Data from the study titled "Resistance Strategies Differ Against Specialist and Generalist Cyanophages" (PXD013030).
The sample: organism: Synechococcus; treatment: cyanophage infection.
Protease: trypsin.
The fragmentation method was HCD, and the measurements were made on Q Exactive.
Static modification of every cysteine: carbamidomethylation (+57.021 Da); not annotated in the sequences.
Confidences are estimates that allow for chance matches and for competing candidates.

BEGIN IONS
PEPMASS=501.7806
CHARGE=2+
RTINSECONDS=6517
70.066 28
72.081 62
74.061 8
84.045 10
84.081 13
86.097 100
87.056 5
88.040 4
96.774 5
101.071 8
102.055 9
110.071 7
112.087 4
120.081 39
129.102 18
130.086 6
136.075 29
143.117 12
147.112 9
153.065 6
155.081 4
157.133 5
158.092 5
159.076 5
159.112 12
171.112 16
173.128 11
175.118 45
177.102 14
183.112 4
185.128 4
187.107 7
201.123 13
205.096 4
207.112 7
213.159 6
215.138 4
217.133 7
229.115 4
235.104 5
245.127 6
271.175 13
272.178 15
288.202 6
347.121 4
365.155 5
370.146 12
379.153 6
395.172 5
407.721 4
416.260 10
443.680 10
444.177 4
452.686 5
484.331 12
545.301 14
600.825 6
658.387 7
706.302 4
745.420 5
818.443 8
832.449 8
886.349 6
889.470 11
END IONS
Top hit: LGSSLEAAVR
Certainty: confident
Modified residues: none | Calculated monoisotopic mass: 1001.5506 Da | Precursor mass error: -3.9 ppm | Cleavages seen: 7 of 9 | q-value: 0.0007
Matched peaks: [(175.118, "y1"), (416.260, "y4"), (545.301, "y5"), (658.387, "y6"), (745.420, "y7"), (832.449, "y8"), (889.470, "y9"), (171.112, "b2"), (158.092, "y1-NH3"), (407.721, "y8-H2O^2+"), (143.117, "a2"), (72.081, "V immonium"), (84.045, "E-H2O immonium"), (86.097, "L/I immonium"), (102.055, "E immonium"), (112.087, "R-NH3 immonium")]